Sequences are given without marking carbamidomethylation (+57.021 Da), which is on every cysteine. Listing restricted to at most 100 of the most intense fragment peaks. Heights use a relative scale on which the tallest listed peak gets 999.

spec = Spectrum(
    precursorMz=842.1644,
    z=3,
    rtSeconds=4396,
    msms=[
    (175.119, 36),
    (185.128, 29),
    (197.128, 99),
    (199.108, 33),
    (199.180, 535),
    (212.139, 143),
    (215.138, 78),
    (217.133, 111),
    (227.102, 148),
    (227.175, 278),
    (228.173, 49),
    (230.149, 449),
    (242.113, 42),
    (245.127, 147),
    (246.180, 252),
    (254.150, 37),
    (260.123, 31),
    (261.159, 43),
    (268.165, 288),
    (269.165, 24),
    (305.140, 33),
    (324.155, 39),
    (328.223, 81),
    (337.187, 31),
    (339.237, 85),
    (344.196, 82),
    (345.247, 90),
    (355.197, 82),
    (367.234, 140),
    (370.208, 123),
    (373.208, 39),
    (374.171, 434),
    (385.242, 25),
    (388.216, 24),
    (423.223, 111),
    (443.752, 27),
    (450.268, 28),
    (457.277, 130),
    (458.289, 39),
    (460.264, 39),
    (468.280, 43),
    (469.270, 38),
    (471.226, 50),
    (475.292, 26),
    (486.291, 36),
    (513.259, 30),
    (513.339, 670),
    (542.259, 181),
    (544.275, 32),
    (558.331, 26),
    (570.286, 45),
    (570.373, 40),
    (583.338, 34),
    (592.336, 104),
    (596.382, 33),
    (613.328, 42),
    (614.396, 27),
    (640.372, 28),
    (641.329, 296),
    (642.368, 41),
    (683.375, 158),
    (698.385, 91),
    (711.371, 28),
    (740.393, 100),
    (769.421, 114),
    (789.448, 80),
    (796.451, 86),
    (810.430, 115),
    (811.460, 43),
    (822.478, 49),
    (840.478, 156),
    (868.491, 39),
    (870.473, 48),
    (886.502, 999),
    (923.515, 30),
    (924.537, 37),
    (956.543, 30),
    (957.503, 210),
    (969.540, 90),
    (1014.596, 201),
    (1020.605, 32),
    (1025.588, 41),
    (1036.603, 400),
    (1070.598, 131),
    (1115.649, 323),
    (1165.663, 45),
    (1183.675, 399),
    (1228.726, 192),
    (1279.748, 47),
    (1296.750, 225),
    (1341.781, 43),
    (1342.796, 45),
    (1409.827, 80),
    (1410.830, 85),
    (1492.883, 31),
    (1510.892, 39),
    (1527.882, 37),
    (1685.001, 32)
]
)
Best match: LLTGTKPEPVFLITKPFEPAVVK, confident
Modifications: none
Chemical formula: C122H198N26O31
Precursor error: -0.1 ppm
Intensity explained: 82%
Backbone bonds with an ion: 17 of 22
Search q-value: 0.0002
Protein: DNA-directed RNA polymerase specialized sigma subunit, sigma24 family (SAMN04488557_0526, A0A1I7MW23)
Order not fixed by the main ion series: P7-E8, F17-E18, P19-A20, V22-K23
Peaks accounted for: y8 at 886.502 | y5 at 513.339 | a2 at 199.180 | internal TK at 230.149 | internal PFE at 374.171 | b10 at 1036.603 | b11 at 1183.675 | y10 at 1115.649 | internal PFEPAV at 641.329 | internal PAV at 268.165 | b2 at 227.175 | y2 at 246.180 | b12 at 1296.750 | y9 at 1014.596 | y11 at 1228.726 | internal PFEPA at 542.259 | internal PEPVFL at 683.375 | b8 at 840.478 | internal PE at 227.102 | internal PF at 245.127 | internal TK-H2O at 212.139 | b4-H2O at 367.234 | internal PVFL at 457.277 | internal PF-CO at 217.133 | internal PEPV at 423.223 | b11++ at 592.336 | internal PV at 197.128 | y3 at 345.247 | b13 M+1 at 1410.830 | internal PVF at 344.196 | internal KPE at 355.197 | b3 at 328.223 | b13 at 1409.827 | y7 at 789.448 | internal LT at 215.138 | internal PFEP at 471.226 | b8-H2O at 822.478 | b12-NH3 at 1279.748 | b11-H2O at 1165.663 | b5-H2O at 468.280 | internal FL at 261.159 | internal TGT-H2O at 242.113 | y8-H2O at 868.491 | internal PEP at 324.155 | b14 at 1510.892 | b9-H2O++ at 460.264 | internal LTGT at 373.208 | b9++ at 469.270 | b5 at 486.291 | b11-H2O++ at 583.338 | b6-H2O at 596.382 | internal PE-CO at 199.108 | y15 at 1685.001 | internal KPE-H2O at 337.187 | internal TGT at 260.123 | b14-H2O at 1492.883 | b12-NH3++ at 640.372 | b6 at 614.396 | y8++ at 443.752 | internal FLIT at 475.292 | y10++ at 558.331 | b4 at 385.242 | internal TGTK at 388.216

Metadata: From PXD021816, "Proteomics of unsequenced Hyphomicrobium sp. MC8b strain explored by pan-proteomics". The sample was sourced from Hyphomicrobium sp. MC8b. Digestion protease: trypsin. MS/MS acquired on Q Exactive HF.